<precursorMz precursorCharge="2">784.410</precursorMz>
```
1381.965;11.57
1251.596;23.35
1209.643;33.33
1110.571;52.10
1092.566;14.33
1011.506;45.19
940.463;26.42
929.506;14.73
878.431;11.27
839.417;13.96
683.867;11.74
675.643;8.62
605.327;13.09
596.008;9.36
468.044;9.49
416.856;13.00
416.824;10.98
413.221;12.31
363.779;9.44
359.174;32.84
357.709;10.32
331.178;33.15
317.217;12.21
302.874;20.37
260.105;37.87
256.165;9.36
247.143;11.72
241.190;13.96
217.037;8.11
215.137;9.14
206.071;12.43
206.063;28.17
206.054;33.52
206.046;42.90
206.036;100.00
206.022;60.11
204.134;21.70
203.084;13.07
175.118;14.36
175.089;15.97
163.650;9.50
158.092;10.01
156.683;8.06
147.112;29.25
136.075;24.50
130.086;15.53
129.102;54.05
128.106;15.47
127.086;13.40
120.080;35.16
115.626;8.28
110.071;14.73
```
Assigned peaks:
y1 +K	147.112
y2 +G	204.134
y3 +I	317.217
y8	839.417
y9 +T	940.463
y10 +A	1011.506
y11 +V	1110.571
y12 +V	1209.643
y12^2	605.327
b2 +AM	203.084
b3 +G	260.105
b4 +V	359.174
b13	1251.596
y1-18	129.102
y1-17	130.086
y11-18	1092.566
a2	175.089
a4	331.178
int. GVV	256.165
Best hit: AMGVVVATGVNTEIGK plus a sodium ion in place of a proton (+21.982 Da), site not determined
Probability correct: 0.90
Other candidates: none in contention
Protein match: Sarcoplasmic/endoplasmic reticulum calcium ATPase 2 (Atp2a2, O55143); Protein's organism: Mus musculus; Neutral mass: 1566.805 Da

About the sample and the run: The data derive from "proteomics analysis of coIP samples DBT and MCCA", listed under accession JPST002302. The sample is from Mus musculus. The sample: genotype: wild type; treatment: anti-DBT antibody pull-down. Proteolysis: trypsin. Acquired on Q Exactive with HCD.